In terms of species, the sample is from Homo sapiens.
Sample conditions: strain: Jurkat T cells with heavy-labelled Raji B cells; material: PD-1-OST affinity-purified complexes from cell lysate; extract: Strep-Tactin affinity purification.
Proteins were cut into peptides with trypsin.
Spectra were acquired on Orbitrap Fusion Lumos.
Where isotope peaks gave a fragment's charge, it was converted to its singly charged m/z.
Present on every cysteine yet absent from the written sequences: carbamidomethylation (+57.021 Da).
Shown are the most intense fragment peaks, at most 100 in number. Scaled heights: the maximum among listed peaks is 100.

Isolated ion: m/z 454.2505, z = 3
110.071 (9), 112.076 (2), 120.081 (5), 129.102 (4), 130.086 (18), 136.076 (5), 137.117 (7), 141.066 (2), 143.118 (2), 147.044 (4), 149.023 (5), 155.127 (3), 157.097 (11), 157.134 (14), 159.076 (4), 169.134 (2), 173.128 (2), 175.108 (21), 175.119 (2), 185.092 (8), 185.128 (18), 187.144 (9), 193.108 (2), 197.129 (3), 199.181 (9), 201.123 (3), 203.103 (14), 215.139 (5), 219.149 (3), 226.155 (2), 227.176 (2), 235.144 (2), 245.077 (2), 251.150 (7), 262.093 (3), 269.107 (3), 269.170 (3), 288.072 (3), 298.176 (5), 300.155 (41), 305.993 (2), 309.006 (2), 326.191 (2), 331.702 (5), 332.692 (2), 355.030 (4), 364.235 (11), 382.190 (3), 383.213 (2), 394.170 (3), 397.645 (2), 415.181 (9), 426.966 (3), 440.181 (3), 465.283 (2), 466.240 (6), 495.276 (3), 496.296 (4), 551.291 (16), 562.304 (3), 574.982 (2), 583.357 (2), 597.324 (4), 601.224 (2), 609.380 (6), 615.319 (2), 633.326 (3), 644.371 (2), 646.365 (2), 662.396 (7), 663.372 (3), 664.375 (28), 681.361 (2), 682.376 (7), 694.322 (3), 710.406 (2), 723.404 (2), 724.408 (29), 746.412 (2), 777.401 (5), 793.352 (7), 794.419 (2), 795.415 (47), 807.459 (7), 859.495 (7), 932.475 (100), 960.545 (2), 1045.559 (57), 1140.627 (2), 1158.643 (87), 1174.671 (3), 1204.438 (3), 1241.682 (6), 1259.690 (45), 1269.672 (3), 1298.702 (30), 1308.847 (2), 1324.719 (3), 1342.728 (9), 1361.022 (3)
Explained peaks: y1+ at 185.13; y2+ at 300.16; y3+ at 415.18; y4+ at 551.29; y5+ at 664.38; y5++ at 332.69; y6+ at 795.42; y7+ at 932.48; y8+ at 1045.56; y9+ at 1158.64; y10+ at 1259.69; b2+ at 203.10; y5-H2O+ at 646.37; y6-H2O+ at 777.40; y9-H2O+ at 1140.63; y10-H2O+ at 1241.68; b2-H2O+ at 185.09; b3-H2O+ at 298.18; a2+ at 175.11; int TL-CO at 187.14; int TL-H2O at 197.13; int LL-CO at 199.18; int TL at 215.14; int LL at 227.18; int LH at 251.15; int HM at 269.11; int LLH at 364.24; int LHM at 382.19; int TLLH at 465.28; int LLHM at 495.28; imm(H) at 110.07
Call: TTLLHMLK[+8.0142]DDR[+10.0083] 0.99
Elemental formula: C45[13C]12H99N11[15N]6O18S
Share of listed intensity explained: 65%
Neutral mass: 1359.730 Da